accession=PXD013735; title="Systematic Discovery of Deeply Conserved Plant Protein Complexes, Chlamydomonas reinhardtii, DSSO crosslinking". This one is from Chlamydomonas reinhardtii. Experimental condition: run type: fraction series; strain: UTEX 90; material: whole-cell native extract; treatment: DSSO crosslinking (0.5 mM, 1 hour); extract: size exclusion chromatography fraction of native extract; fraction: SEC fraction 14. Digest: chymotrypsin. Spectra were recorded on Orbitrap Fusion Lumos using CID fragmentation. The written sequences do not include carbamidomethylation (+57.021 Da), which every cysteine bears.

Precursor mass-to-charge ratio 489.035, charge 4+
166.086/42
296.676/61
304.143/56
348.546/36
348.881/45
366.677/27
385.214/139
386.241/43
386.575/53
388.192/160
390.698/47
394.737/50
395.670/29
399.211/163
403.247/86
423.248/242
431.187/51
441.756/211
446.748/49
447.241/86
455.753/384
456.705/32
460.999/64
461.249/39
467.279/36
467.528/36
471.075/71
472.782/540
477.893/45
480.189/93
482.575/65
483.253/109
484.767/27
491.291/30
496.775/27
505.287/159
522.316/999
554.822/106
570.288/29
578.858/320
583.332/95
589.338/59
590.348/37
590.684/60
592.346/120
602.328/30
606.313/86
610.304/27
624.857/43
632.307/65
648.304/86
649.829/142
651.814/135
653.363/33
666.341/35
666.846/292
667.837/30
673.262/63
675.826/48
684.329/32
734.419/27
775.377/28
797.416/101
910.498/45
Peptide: SPEQKNILVVGPVPGKKY - high, 99%
Calculated mass: 1952.1095 Da; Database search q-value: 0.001; From protein: Cytochrome f (petA, P23577); Residues: 137-154; Organism: Chlamydomonas reinhardtii
Fragment annotation: {"y5++": 296.676, "y10+++": 348.546, "y10+++ 13C": 348.881, "y11+++": 386.241, "y11+++ 13C": 386.575, "b7-NH3++": 390.698, "y7++": 394.737, "b7++": 399.211, "y8++": 423.248, "b8-H2O++": 446.748, "b8-NH3++": 447.241, "b8++": 455.753, "y17++++": 467.279, "y17++++ 13C": 467.528, "y9++": 472.782, "internal PEQK": 483.253, "b9-NH3++": 496.775, "b9++": 505.287, "y10++": 522.316, "b10++": 554.822, "b5": 570.288, "y11++": 578.858, "b11++": 583.332, "y16+++": 590.348, "y16+++ 13C": 590.684, "y5": 592.346, "b6": 684.329, "b7": 797.416, "b8": 910.498}